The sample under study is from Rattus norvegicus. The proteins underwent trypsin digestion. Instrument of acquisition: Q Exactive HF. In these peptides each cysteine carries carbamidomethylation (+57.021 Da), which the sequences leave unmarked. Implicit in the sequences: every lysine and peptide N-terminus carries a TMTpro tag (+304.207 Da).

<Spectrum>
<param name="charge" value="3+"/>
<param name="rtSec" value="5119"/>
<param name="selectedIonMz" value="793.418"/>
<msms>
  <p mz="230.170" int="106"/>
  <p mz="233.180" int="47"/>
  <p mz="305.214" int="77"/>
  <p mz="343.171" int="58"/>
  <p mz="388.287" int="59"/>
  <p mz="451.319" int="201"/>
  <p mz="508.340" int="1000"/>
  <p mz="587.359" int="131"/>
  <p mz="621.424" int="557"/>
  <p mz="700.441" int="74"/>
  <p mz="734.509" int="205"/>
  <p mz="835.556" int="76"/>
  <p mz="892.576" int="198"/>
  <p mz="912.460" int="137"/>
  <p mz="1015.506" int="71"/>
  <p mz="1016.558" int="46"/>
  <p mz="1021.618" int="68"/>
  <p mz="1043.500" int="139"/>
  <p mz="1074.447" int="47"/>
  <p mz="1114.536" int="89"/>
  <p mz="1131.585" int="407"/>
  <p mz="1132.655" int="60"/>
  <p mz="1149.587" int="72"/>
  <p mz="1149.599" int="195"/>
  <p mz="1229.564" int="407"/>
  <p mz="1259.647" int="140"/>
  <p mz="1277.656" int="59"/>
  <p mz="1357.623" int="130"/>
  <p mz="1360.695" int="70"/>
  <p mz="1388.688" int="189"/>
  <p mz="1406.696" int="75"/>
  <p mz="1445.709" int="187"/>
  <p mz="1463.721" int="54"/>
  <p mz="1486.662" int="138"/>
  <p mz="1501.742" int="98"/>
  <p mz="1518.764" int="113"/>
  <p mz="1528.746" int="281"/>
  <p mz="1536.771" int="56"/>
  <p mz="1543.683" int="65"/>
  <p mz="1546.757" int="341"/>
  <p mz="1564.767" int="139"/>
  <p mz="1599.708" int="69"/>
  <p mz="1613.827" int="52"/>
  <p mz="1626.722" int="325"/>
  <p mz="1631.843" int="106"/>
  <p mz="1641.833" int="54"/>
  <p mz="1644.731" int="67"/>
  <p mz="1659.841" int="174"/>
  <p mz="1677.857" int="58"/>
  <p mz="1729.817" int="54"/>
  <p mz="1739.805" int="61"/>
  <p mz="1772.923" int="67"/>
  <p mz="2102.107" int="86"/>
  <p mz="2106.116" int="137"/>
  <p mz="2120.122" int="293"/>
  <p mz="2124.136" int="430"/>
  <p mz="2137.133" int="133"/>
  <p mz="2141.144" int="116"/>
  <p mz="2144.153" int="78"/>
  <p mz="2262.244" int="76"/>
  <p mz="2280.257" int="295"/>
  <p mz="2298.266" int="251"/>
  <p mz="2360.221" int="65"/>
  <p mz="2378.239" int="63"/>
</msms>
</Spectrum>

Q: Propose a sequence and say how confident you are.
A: GRS(ph)LNMADQEGTLIGK (99%)

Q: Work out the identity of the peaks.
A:
* 305.214 = tag ion
* 343.171 = b3(2+)
* 451.319 = y1
* 508.340 = y2
* 587.359 = b3-98
* 621.424 = y3
* 700.441 = b4-98
* 734.509 = y4
* 835.556 = y5
* 892.576 = y6
* 912.460 = b5
* 1015.506 = a6
* 1016.558 = b7-98
* 1021.618 = y7
* 1043.500 = b6
* 1114.536 = b7
* 1131.585 = b8-98
* 1132.655 = y8-17
* 1229.564 = b8
* 1259.647 = b9-98
* 1357.623 = b9
* 1388.688 = b10-98
* 1445.709 = b11-98
* 1486.662 = b10
* 1543.683 = b11
* 1546.757 = b12-98
* 1626.722 = b12-18
* 1644.731 = b12
* 1659.841 = b13-98
* 1739.805 = b13-18
* 1772.923 = b14-98
* 2378.239 = precursor

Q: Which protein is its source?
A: Splicing factor, arginine/serine-rich 14 (Predicted) (Sugp2, A6KA71), residues 204 to 219.

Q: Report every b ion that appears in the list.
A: b3, b5, b6, b7, b8, b9, b10, b11 and b12.

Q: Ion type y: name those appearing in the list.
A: y1, y2, y3, y4, y5, y6 and y7.